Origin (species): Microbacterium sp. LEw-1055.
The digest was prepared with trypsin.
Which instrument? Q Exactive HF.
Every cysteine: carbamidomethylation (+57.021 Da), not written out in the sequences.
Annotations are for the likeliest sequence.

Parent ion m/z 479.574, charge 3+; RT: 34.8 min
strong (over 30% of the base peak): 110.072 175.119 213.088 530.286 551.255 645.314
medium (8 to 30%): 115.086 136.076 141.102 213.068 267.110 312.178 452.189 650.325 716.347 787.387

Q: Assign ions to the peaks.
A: Imm-H at 110.072, y1 at 175.119, b2 at 267.110, y2 at 312.178, b5 at 452.189, y4 at 530.286, b6 at 551.255, y5 at 645.314, b7 at 650.325, y6 at 716.347, y7 at 787.387

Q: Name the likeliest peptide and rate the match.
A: HEAGGVVAADAFHR
Posterior probability: 0.99

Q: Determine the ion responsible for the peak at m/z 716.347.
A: m/z: 716.347 | Ion: y6 | Description: the last 6 residues (ADAFHR), charge 1+

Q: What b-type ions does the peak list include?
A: b2, b5, b6 and b7.